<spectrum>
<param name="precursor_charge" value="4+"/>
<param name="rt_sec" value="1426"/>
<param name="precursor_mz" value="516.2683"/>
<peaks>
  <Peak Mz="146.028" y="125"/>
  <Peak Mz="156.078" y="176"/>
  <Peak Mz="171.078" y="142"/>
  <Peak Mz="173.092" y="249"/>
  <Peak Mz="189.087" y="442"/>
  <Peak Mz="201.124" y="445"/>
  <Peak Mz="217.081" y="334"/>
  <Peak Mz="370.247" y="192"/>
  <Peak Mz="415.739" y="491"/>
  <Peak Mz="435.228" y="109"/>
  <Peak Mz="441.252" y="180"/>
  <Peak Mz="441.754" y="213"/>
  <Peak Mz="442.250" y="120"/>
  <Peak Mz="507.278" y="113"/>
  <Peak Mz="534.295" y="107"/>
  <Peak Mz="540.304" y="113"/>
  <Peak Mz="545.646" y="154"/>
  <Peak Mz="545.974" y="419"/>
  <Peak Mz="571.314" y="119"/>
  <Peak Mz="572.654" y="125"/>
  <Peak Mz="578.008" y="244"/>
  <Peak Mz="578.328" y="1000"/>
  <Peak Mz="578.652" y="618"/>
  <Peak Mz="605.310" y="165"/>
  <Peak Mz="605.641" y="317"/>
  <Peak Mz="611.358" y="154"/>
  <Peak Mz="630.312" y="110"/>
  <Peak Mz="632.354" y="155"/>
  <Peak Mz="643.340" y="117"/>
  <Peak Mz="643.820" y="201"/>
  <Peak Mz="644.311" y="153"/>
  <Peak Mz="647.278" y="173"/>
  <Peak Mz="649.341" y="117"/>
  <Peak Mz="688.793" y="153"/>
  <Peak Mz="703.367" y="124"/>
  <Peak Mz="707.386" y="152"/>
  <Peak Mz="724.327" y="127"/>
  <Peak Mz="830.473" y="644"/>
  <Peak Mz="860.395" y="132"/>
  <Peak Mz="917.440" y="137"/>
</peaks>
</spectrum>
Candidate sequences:
  SELTKDDAMAAVPAKVSKNS [good, 90%]
Formula: C86H148N24O32S
Calculated monoisotopic mass: 2061.0412 Da
Intensity explained: 24%
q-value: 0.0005
Observed mass: 2061.044 Da
Marked peaks:
435.228  y4
534.295  y5
830.473  y8
415.739  y8^2
217.081  b2
860.395  b8
189.087  a2

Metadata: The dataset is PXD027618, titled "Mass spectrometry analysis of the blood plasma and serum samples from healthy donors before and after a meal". Biological source: Homo sapiens. Sample details: material: blood serum; clinical group: healthy; extract: endogenous peptides (below 10 kDa ultrafiltrate, C18 desalted). No protease was added before measurement. The instrument used was Q Exactive HF.